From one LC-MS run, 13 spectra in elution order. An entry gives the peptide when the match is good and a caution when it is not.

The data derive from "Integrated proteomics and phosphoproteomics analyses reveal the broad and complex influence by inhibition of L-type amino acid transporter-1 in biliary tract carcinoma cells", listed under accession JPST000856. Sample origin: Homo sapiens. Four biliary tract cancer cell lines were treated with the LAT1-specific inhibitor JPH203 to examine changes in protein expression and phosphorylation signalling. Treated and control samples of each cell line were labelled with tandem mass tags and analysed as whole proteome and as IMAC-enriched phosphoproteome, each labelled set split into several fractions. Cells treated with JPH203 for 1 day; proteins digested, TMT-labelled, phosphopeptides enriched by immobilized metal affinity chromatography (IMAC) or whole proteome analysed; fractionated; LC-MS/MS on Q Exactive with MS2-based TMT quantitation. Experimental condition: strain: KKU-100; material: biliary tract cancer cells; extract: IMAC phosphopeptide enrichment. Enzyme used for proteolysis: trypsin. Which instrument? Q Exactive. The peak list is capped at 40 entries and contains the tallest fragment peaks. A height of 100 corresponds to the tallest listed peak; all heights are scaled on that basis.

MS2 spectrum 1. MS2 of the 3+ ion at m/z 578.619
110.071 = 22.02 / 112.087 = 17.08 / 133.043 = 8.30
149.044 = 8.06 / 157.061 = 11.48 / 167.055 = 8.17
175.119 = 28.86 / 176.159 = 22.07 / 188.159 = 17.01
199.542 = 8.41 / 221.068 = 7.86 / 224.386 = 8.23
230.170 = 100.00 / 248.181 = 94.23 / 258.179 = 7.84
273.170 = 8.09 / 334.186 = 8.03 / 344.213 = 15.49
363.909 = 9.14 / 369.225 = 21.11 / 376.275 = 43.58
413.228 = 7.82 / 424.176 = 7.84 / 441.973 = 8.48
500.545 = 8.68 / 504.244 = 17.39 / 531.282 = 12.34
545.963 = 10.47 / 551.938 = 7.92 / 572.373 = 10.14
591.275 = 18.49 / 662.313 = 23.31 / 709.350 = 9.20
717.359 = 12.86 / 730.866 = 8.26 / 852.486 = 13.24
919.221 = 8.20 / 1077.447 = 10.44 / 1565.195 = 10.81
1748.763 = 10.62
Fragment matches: 376.275 [y1] | 344.213 [b1] | 504.244 [b2] | 591.275 [b3] | 662.313 [b4] | 258.179 [y2-NH3++] | 572.373 [y3-NH3] | 545.963 [precursor-H3PO4+++] | 112.087 [imm R-NH3] | 133.043 [imm C(cam)] | 230.170 [cleaved tag]
Best candidate: [+229.1629]-NC[+57.0215]SAST[+79.9663]SQGRK[+229.1629]
Match confidence: 0.40
Alternative assignments: [+229.1629]-NC[+57.0215]SASTS[+79.9663]QGRK[+229.1629] (prob. 0.35); [+229.1629]-NC[+57.0215]SAS[+79.9663]TSQGRK[+229.1629] (prob. 0.20)
Protein: ADP-ribosylation factor-like protein 6-interacting protein 4 (ARL6IP4, Q66PJ3); Taxon: Homo sapiens

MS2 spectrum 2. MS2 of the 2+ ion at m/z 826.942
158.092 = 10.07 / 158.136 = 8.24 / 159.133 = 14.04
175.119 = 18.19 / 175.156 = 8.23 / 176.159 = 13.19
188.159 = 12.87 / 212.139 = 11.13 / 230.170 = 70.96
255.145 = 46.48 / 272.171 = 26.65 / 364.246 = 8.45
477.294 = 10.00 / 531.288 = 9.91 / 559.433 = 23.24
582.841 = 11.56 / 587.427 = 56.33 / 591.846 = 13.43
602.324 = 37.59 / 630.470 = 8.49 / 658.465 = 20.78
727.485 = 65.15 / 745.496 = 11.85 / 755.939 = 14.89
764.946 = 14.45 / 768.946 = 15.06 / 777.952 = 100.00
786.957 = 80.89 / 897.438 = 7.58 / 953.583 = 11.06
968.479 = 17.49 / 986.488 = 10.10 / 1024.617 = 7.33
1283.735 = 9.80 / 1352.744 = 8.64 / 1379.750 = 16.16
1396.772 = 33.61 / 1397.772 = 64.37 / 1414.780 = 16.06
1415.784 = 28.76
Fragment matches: 175.119 [y1] | 272.171 [y2] | 531.288 [y5] | 602.324 [y6] | 587.427 [b1] | 658.465 [b2] | 158.092 [y1-NH3] | 255.145 [y2-NH3] | 897.438 [y9-H3PO4] | 968.479 [y10-H3PO4] | 727.485 [b3-H3PO4] | 953.583 [b5-H3PO4] | 477.294 [b5-H3PO4++] | 1024.617 [b6-H3PO4] | 591.846 [b8-H3PO4++] | 1283.735 [b9-H3PO4] | 559.433 [a1] | 630.470 [a2] | 777.952 [precursor-H3PO4++] | 230.170 [cleaved tag]
Best candidate: [+229.1629]-K[+229.1629]AS[+79.9663]PEAASTPR
Match confidence: 0.99
Share of listed intensity explained: 59%; Protein: Protein PML (PML, P29590); Taxon: Homo sapiens

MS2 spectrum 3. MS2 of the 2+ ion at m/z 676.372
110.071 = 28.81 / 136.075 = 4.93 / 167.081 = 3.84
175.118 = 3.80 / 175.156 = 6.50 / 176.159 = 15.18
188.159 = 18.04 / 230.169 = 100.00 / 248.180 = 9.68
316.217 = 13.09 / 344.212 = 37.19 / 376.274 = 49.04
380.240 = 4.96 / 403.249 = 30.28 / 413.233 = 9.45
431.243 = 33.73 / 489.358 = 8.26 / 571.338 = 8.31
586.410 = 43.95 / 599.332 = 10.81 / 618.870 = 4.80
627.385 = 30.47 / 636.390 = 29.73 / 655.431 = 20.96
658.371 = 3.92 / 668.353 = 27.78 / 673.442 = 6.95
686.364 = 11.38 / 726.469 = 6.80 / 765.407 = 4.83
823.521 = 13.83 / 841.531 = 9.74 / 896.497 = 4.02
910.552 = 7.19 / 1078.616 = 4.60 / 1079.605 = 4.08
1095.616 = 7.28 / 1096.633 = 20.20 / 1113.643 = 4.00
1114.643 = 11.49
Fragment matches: 376.274 [y1] | 489.358 [y2] | 586.410 [y3] | 344.212 [b1] | 431.243 [b2] | 599.332 [b4] | 655.431 [y4-H3PO4] | 726.469 [y5-H3PO4] | 823.521 [y6-H3PO4] | 910.552 [y7-H3PO4] | 413.233 [b2-H2O] | 668.353 [b5-H3PO4] | 765.407 [b6-H3PO4] | 316.217 [a1] | 403.249 [a2] | 571.338 [a4] | 627.385 [precursor-H3PO4++] | 230.169 [cleaved tag]
Best candidate: [+229.1629]-NSPAS[+79.9663]PLK[+229.1629]
Match confidence: 0.99
Share of listed intensity explained: 68%; Protein: A-kinase anchor protein 10, mitochondrial (AKAP10, O43572); Taxon: Homo sapiens

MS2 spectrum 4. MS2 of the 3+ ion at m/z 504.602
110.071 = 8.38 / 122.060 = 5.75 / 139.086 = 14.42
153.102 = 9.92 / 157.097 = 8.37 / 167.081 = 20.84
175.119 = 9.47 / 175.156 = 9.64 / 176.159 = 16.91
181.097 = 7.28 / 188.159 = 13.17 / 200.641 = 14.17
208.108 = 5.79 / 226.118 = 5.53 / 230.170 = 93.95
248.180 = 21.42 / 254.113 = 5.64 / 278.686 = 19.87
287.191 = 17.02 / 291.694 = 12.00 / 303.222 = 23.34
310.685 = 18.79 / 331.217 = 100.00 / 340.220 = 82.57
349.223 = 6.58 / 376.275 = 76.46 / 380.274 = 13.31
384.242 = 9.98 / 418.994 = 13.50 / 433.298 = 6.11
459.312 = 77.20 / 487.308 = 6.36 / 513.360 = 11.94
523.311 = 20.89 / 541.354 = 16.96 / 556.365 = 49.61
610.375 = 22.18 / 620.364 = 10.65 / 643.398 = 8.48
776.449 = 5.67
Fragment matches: 376.275 [y1] | 523.311 [y2] | 620.364 [y3] | 310.685 [y3++] | 331.217 [b1] | 541.354 [b3] | 459.312 [y2-CH4SO] | 556.365 [y3-CH4SO] | 278.686 [y3-CH4SO++] | 643.398 [y4-CH4SO] | 610.375 [b4-H3PO4] | 303.222 [a1] | 513.360 [a3] | 230.170 [cleaved tag]
Best candidate: [+229.1629]-TPLS[+79.9663]PSPM[+15.9949]K[+229.1629]
Match confidence: 0.85
Alternative assignments: [+229.1629]-TPLSPS[+79.9663]PM[+15.9949]K[+229.1629] (prob. 0.15)
Share of listed intensity explained: 61%; Protein: Cytospin-A (SPECC1L, Q69YQ0); Taxon: Homo sapiens

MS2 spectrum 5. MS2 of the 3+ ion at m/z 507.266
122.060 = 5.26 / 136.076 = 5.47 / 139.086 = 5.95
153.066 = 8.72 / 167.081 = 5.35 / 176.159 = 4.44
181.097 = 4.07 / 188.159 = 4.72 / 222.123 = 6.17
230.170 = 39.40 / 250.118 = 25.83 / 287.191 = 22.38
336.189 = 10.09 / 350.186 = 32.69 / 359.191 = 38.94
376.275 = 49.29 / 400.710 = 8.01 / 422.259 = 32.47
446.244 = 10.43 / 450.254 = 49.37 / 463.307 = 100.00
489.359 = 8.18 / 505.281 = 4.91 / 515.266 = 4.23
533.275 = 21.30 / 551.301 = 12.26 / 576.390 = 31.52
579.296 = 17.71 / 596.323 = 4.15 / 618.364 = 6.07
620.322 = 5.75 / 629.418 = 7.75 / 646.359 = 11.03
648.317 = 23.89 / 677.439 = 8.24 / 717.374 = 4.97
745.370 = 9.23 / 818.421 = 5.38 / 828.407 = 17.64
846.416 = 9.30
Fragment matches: 376.275 [y1] | 463.307 [y2] | 576.390 [y3] | 677.439 [y4] | 287.191 [b1] | 450.254 [b2] | 579.296 [b3] | 648.317 [b4-H3PO4] | 745.370 [b5-H3PO4] | 846.416 [b6-H3PO4] | 422.259 [a2] | 551.301 [a3] | 136.076 [imm Y] | 230.170 [cleaved tag]
Best candidate: [+229.1629]-GYES[+79.9663]PTLSK[+229.1629]
Match confidence: 0.99
Share of listed intensity explained: 60%; Protein: Very large A-kinase anchor protein (CRYBG3, Q68DQ2); Taxon: Homo sapiens

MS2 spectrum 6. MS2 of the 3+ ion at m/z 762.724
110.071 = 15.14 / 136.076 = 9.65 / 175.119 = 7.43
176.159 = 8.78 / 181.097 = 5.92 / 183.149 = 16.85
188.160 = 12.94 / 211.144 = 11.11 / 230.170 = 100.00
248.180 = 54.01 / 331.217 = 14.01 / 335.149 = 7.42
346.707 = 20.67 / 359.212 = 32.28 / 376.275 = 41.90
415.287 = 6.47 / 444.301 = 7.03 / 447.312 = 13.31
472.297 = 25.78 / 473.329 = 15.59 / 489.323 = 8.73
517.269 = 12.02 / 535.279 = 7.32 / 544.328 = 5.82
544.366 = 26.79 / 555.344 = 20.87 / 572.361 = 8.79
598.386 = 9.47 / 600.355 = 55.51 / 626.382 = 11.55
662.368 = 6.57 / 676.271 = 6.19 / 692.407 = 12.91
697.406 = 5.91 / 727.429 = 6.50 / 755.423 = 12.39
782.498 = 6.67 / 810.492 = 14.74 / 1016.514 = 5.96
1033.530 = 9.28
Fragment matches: 376.275 [y1] | 692.407 [y3] | 346.707 [y3++] | 1033.530 [y6] | 517.269 [y6++] | 359.212 [b1] | 472.297 [b2] | 600.355 [b3] | 697.406 [b4] | 810.492 [b5] | 331.217 [a1] | 444.301 [a2] | 572.361 [a3] | 782.498 [a5] | 183.149 [int. PI-CO] | 211.144 [int. PI] | 136.076 [imm Y] | 230.170 [cleaved tag]
Best candidate: [+229.1629]-ELQPIVYT[+79.9663]PEDC[+57.0215]RK[+229.1629]
Match confidence: 0.70
Alternative assignments: [+229.1629]-ELQPIVY[+79.9663]TPEDC[+57.0215]RK[+229.1629] (prob. 0.25)
Protein: Kinesin-like protein KIF18A (KIF18A, Q8NI77); Taxon: Homo sapiens

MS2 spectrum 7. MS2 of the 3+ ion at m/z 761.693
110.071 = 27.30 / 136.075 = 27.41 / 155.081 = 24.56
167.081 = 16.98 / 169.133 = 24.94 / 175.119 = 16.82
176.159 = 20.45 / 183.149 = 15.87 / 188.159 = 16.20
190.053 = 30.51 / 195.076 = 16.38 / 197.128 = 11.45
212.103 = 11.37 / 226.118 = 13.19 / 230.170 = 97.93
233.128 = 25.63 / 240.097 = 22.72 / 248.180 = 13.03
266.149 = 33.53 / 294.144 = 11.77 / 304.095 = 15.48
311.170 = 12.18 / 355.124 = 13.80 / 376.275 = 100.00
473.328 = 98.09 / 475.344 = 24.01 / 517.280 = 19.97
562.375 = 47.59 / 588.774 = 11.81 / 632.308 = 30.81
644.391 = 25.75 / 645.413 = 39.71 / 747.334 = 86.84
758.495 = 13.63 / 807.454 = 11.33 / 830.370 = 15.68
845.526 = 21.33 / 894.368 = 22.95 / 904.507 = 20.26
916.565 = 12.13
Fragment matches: 376.275 [y1] | 473.328 [y2] | 644.391 [y4] | 807.454 [y5] | 904.507 [y6] | 190.053 [b1] | 304.095 [b2] | 240.097 [b2-CH4SO] | 226.118 [int. PGA] | 311.170 [int. NPV] | 136.075 [imm Y] | 230.170 [cleaved tag]
Best candidate: [+42.0106]-M[+15.9949]NPVYS[+79.9663]PVQPGAPYGNPK[+229.1629]
Match confidence: 0.75
Alternative assignments: [+42.0106]-M[+15.9949]NPVY[+79.9663]SPVQPGAPYGNPK[+229.1629] (prob. 0.15)
Protein: Protein FAM168A (FAM168A, Q92567); Taxon: Homo sapiens

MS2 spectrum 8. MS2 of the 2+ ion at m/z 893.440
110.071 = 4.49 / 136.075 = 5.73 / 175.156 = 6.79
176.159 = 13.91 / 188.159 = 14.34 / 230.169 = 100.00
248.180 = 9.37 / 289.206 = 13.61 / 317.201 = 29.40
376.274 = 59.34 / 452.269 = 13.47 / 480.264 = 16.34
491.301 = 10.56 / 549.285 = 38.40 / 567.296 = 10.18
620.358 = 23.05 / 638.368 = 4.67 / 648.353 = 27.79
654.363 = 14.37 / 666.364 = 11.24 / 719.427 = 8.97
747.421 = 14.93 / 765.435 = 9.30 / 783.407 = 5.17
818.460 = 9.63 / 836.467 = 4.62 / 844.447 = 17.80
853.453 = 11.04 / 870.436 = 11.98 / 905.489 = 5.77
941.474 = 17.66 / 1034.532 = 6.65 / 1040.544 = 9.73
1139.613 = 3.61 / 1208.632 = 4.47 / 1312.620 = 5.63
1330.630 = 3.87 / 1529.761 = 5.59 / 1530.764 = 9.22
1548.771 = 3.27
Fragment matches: 376.274 [y1] | 491.301 [y2] | 654.363 [y3] | 783.407 [y4] | 870.436 [y5] | 941.474 [y6] | 1040.544 [y7] | 1139.613 [y8] | 317.201 [b1] | 480.264 [b2] | 1208.632 [y9-H3PO4] | 549.285 [b3-H3PO4] | 648.353 [b4-H3PO4] | 747.421 [b5-H3PO4] | 818.460 [b6-H3PO4] | 905.489 [b7-H3PO4] | 1034.532 [b8-H3PO4] | 1312.620 [b10-H3PO4] | 289.206 [a1] | 452.269 [a2] | 844.447 [precursor-H3PO4++] | 136.075 [imm Y] | 230.169 [cleaved tag]
Best candidate: [+229.1629]-SYS[+79.9663]VVASEYDK[+229.1629]
Match confidence: 0.99
Share of listed intensity explained: 74%; Protein: E3 ubiquitin-protein ligase MYCBP2 (MYCBP2, O75592); Taxon: Homo sapiens

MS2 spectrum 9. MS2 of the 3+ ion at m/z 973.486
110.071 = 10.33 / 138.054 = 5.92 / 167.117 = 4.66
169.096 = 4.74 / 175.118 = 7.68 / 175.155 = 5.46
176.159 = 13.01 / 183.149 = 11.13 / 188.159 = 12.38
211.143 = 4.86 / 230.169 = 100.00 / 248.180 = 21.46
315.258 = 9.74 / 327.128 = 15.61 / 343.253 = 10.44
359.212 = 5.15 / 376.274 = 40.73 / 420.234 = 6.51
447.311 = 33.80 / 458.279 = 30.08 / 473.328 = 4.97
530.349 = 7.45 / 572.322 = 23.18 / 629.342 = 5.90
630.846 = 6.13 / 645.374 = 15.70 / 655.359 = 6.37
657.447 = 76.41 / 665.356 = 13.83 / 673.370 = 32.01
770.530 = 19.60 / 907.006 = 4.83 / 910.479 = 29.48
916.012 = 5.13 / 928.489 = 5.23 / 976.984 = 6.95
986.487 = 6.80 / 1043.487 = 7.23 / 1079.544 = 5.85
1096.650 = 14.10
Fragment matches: 376.274 [y1] | 447.311 [y2] | 657.447 [y4] | 770.530 [y5] | 1096.650 [y8] | 343.253 [b1] | 458.279 [b2] | 572.322 [b3] | 673.370 [b4] | 907.006 [y15-H3PO4++] | 655.359 [b4-H2O] | 910.479 [b7-H3PO4] | 630.846 [b10-H3PO4++] | 315.258 [a1] | 645.374 [a4] | 169.096 [int. PA] | 183.149 [int. IP-CO] | 211.143 [int. IP] | 327.128 [int. PND] | 230.169 [cleaved tag]
Best candidate: [+229.1629]-LDNTPAS[+79.9663]PPRS[+79.9663]PAEPNDIPIAK[+229.1629]
Match confidence: 0.98
Share of listed intensity explained: 75%; Protein: Transforming acidic coiled-coil-containing protein 2 (TACC2, O95359); Taxon: Homo sapiens

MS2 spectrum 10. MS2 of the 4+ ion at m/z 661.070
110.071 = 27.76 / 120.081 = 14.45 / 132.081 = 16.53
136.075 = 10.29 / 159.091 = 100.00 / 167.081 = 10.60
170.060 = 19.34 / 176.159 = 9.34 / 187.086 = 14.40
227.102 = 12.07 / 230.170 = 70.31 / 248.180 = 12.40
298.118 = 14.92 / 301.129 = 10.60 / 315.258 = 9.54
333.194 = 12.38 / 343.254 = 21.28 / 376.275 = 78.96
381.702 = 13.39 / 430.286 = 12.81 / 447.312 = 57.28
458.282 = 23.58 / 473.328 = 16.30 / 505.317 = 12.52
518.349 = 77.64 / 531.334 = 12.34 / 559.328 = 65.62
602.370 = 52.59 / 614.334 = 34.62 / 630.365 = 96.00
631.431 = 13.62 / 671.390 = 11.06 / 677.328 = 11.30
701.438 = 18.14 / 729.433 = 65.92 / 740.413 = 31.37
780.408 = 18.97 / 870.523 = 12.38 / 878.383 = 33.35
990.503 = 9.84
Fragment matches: 376.275 [y1] | 505.317 [y2] | 602.370 [y3] | 343.254 [b1] | 430.286 [b2] | 559.328 [b3] | 630.365 [b4] | 729.433 [b5] | 671.390 [y4-H3PO4] | 315.258 [a1] | 531.334 [a3] | 701.438 [a5] | 227.102 [int. PE] | 301.129 [int. HY] | 110.071 [imm H] | 136.075 [imm Y] | 159.091 [imm W] | 230.170 [cleaved tag]
Best candidate: [+229.1629]-LSEAVWQPEEHYSSS[+79.9663]PEK[+229.1629]
Match confidence: 0.75
Alternative assignments: [+229.1629]-LSEAVWQPEEHYS[+79.9663]SSPEK[+229.1629] (prob. 0.10); [+229.1629]-LSEAVWQPEEHYSS[+79.9663]SPEK[+229.1629] (prob. 0.10); [+229.1629]-LSEAVWQPEEHY[+79.9663]SSSPEK[+229.1629] (prob. 0.05)
Protein: DmX-like protein 1 (DMXL1, Q9Y485); Taxon: Homo sapiens

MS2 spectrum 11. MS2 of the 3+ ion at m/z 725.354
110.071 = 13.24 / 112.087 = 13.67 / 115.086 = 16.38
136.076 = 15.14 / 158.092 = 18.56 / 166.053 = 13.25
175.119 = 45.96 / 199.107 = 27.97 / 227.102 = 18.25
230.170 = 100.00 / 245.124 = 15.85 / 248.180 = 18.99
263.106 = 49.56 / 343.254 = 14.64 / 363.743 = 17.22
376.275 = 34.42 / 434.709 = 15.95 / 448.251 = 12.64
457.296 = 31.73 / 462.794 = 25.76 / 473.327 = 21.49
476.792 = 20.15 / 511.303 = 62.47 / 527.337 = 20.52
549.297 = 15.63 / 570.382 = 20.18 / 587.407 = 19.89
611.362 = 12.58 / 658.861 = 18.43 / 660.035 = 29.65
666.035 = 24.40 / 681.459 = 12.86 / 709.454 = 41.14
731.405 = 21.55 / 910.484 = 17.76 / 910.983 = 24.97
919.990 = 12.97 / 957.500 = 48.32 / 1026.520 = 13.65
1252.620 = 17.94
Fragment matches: 175.119 [y1] | 448.251 [y4] | 549.297 [y5] | 343.254 [b1] | 457.296 [b3] | 570.382 [b4] | 363.743 [b5++] | 476.792 [b7++] | 158.092 [y1-NH3] | 245.124 [y2-NH3] | 731.405 [y7-H3PO4] | 957.500 [y9-H3PO4] | 709.454 [b5-NH3] | 511.303 [b8-H3PO4++] | 112.087 [imm R-NH3] | 230.170 [cleaved tag]
Best candidate: [+229.1629]-LGGLRPES[+79.9663]PES[+79.9663]LTSVSR
Match confidence: 0.90
Alternative assignments: [+229.1629]-LGGLRPES[+79.9663]PESLT[+79.9663]SVSR (prob. 0.05)
Share of listed intensity explained: 50%; Protein: Coiled-coil domain-containing protein 86 (CCDC86, Q9H6F5); Taxon: Homo sapiens

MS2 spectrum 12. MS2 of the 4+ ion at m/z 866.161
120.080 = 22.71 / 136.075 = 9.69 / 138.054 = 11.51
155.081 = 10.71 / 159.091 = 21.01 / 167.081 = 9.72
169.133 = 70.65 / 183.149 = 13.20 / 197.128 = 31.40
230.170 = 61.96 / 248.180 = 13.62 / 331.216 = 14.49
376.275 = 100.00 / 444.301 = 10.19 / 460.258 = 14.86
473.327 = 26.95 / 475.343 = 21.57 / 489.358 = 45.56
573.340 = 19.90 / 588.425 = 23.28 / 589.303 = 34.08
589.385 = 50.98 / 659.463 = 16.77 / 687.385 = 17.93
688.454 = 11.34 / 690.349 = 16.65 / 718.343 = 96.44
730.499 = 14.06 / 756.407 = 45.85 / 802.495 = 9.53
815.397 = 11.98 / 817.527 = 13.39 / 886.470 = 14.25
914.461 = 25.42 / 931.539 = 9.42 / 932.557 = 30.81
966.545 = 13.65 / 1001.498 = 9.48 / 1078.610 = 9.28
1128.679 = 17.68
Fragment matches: 376.275 [y1] | 475.343 [y2] | 589.385 [y3] | 688.454 [y4] | 802.495 [y5] | 931.539 [y6] | 1078.610 [y7] | 331.216 [b1] | 460.258 [b2] | 589.303 [b3] | 718.343 [b4] | 815.397 [b5] | 914.461 [b6] | 1001.498 [b7] | 690.349 [a4] | 886.470 [a6] | 169.133 [int. PV-CO] | 197.128 [int. PV] | 120.080 [imm F] | 159.091 [imm W] | 230.170 [cleaved tag]
Best candidate: [+229.1629]-TEEEPVSGS[+79.9663]SGSWDQSSQPVFENVNVK[+229.1629]
Match confidence: 0.30
Alternative assignments: [+229.1629]-TEEEPVSGSS[+79.9663]GSWDQSSQPVFENVNVK[+229.1629] (prob. 0.20); [+229.1629]-TEEEPVSGSSGS[+79.9663]WDQSSQPVFENVNVK[+229.1629] (prob. 0.15); [+229.1629]-TEEEPVSGSSGSWDQSS[+79.9663]QPVFENVNVK[+229.1629] (prob. 0.15)

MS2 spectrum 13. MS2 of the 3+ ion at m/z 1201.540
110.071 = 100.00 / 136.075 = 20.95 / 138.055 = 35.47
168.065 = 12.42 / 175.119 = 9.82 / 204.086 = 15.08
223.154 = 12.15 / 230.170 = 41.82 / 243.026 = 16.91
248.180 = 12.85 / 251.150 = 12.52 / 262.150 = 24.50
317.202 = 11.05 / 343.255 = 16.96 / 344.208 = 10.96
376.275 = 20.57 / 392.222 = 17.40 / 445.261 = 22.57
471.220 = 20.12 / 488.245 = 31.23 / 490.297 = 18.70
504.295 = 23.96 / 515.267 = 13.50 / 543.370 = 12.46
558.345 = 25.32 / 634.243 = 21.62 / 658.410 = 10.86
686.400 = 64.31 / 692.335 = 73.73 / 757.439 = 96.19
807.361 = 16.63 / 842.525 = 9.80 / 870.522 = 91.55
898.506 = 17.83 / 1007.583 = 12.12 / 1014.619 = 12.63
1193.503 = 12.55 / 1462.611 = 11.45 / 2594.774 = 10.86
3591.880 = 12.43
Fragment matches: 175.119 [y1] | 262.150 [y2] | 488.245 [y4] | 692.335 [y6] | 807.361 [y7] | 1193.503 [y11] | 1462.611 [y14] | 317.202 [b1] | 445.261 [b2] | 558.345 [b3] | 686.400 [b4] | 757.439 [b5] | 870.522 [b6] | 1007.583 [b7] | 504.295 [b7++] | 471.220 [y4-NH3] | 658.410 [a4] | 842.525 [a6] | 223.154 [int. LH-CO] | 251.150 [int. LH] | 110.071 [imm H] | 230.170 [cleaved tag]
Best candidate: [+229.1629]-SQLQALHIGLDS[+79.9663]SSIGS[+79.9663]GPGDAEADDGFPESR
Match confidence: 0.20
Alternative assignments: [+229.1629]-SQLQALHIGLDS[+79.9663]S[+79.9663]SIGSGPGDAEADDGFPESR (prob. 0.15); [+229.1629]-SQLQALHIGLDS[+79.9663]SS[+79.9663]IGSGPGDAEADDGFPESR (prob. 0.15); [+229.1629]-SQLQALHIGLDSS[+79.9663]SIGS[+79.9663]GPGDAEADDGFPESR (prob. 0.15)